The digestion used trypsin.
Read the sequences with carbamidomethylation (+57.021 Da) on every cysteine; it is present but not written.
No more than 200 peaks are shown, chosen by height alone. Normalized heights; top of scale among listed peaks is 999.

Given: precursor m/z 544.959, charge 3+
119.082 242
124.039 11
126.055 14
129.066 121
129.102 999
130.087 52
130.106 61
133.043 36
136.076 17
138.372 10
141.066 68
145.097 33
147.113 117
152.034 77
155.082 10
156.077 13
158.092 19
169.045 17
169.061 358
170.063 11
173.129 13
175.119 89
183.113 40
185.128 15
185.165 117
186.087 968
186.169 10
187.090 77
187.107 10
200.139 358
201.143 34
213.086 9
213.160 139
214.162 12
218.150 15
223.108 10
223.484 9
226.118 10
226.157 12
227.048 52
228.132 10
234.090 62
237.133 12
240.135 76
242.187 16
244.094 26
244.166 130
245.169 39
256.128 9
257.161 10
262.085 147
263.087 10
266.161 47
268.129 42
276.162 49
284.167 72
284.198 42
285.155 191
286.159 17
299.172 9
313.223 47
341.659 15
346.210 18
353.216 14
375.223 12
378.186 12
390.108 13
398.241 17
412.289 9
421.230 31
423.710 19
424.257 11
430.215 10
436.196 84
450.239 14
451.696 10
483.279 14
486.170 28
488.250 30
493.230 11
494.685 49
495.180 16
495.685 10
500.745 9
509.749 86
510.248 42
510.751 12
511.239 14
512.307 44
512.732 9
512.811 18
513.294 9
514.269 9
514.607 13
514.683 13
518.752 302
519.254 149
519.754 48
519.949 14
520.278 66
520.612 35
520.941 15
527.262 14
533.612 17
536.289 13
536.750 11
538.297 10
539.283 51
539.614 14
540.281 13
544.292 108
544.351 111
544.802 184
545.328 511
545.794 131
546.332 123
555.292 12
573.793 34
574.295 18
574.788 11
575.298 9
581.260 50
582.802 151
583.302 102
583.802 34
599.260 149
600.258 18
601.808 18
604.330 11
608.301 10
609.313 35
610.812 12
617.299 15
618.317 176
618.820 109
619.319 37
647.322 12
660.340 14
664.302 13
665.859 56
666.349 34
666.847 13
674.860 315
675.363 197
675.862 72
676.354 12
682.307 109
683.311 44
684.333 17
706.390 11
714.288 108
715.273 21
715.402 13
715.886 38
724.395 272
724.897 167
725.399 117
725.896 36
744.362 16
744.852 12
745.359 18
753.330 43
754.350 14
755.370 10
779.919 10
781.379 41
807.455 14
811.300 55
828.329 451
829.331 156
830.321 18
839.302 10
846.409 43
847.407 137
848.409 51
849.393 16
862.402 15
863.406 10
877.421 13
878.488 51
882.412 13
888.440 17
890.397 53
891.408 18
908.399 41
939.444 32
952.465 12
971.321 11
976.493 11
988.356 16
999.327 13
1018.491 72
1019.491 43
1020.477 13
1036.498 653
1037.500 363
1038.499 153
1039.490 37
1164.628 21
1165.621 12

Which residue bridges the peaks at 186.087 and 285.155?
Between the peaks lies a gap of 99.068, matching valine (V), for which the residue mass is 99.068.

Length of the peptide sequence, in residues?
It contains 15 residues.

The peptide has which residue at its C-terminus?
The residue is lysine (K).

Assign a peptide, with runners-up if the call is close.
GQVLAKPGTVTCHHK (0.99)

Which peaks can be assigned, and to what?
129.102 [y1-H2O], 130.087 [y1-NH3], 130.106 [y1-H2O M+1], 133.043 [Imm-C(cam)], 147.113 [y1], 155.082 [int. PG], 158.092 [a2], 169.061 [b2-NH3], 170.063 [b2-NH3 M+1], 185.128 [int. LA], 185.165 [int. VL-CO], 186.087 [b2], 186.169 [int. VL-CO M+1], 187.090 [b2 M+1], 200.139 [int. AK], 201.143 [int. AK M+1], 213.160 [int. VL], 214.162 [int. VL M+1], 226.157 [int. KP], 228.132 [int. QV], 234.090 [int. TC-CO], 256.128 [int. PGT], 257.161 [a3], 262.085 [int. TC], 263.087 [int. TC M+1], 266.161 [y2-H2O], 268.129 [b3-NH3], 284.198 [int. VLA], 285.155 [b3], 286.159 [b3 M+1], 313.223 [int. LAK], 341.659 [y5²⁺], 398.241 [b4], 412.289 [int. VLAK], 421.230 [y3], 509.749 [y9-H2O²⁺], 510.248 [y9-H2O²⁺ M+1], 510.751 [y9-H2O²⁺ M+2], 518.752 [y9²⁺], 519.254 [y9²⁺ M+1], 519.754 [y9²⁺ M+2], 539.283 [precursor-NH3³⁺], 539.614 [precursor-NH3³⁺ M+1], 573.793 [y10-H2O²⁺], 574.295 [y10-H2O²⁺ M+1], 581.260 [y4], 582.802 [y10²⁺], 583.302 [y10²⁺ M+1], 583.802 [y10²⁺ M+2], 609.313 [y11-H2O²⁺], 618.317 [y11²⁺], 618.820 [y11²⁺ M+1], 619.319 [y11²⁺ M+2], 664.302 [y5-H2O], 665.859 [y12-H2O²⁺], 666.349 [b13-H2O²⁺], 666.847 [b13-H2O²⁺ M+1], 674.860 [y12²⁺], 675.363 [y12²⁺ M+1], 675.862 [y12²⁺ M+2], 682.307 [y5], 683.311 [y5 M+1], 715.886 [y13-NH3²⁺], 724.395 [y13²⁺], 724.897 [y13²⁺ M+1], 725.399 [y13²⁺ M+2], 725.896 [y13²⁺ M+3], 781.379 [y6], 939.444 [y8], 1018.491 [y9-H2O], 1019.491 [y9-H2O M+1], 1036.498 [y9], 1037.500 [y9 M+1], 1038.499 [y9 M+2]

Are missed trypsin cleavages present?
Missed sites: 0.

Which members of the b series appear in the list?
b2, b3 and b4.